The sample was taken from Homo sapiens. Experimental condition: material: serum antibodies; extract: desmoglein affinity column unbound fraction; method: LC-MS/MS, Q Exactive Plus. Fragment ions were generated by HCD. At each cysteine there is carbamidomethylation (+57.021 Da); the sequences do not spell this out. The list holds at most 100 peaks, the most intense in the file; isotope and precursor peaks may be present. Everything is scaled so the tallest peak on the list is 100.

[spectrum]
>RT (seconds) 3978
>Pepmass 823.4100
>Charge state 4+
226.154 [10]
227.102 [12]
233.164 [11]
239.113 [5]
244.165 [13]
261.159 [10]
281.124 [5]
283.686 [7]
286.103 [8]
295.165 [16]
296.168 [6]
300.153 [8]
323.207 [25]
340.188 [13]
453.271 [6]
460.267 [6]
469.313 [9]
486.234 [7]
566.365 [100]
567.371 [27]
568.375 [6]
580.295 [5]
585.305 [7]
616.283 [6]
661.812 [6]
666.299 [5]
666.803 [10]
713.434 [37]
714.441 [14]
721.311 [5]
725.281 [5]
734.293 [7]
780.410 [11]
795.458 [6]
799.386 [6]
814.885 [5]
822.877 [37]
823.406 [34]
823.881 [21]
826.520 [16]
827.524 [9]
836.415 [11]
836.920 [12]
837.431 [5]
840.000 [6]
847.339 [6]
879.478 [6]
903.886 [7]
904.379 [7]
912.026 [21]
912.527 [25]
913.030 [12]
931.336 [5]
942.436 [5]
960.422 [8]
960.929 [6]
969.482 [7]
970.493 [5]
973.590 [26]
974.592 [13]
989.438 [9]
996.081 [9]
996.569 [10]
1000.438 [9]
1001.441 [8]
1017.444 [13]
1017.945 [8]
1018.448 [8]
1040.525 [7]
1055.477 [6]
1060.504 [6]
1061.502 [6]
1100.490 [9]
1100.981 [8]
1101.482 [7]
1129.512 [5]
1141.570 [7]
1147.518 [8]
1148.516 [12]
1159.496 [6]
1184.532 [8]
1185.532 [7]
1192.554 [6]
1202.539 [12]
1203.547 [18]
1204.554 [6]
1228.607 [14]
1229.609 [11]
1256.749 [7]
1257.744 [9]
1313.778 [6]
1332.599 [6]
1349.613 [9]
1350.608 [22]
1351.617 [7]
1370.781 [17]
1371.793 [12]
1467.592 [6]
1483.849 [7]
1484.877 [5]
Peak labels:
| m/z | ion |
|---|---|
| 244.165 | y2 |
| 469.313 | y4 |
| 566.365 | y5 |
| 283.686 | y5^2 |
| 713.434 | y6 |
| 826.520 | y7 |
| 973.590 | y8 |
| 1256.749 | y11 |
| 1313.778 | y12 |
| 1370.781 | y13 |
| 1483.849 | y14 |
| 912.026 | y17^2 |
| 996.081 | y19^2 |
| 989.438 | b17^2 |
| 226.154 | y2-H2O |
| 823.406 | p^4 |
| 323.207 | internal-PPK |
| 340.188 | internal-PEL |
| 453.271 | internal-PELL |
| 567.371 | y5 13C |
| 568.375 | y5 13C2 |
| 714.441 | y6 13C |
| 827.524 | y7 13C |
| 912.527 | y17^2 13C |
| 913.030 | y17^2 13C2 |
| 974.592 | y8 13C |
| 1257.744 | y11 13C |
| 1371.793 | y13 13C |
Best hit: [+43.0058]-CDKTHTCPPCPAPELLGGPSVFLFPPKPK
P(correct): 0.90
Modified residues: carbamylation on the N-terminus | Elemental formula: C148H228N38O41S3 | Calculated monoisotopic mass: 3289.6086 Da | Bond coverage: 12 of 28 | Order not fixed by the main ion series: C1-C10, P11-A12, P13-L15, P19-V21, P26-K27, P28-K29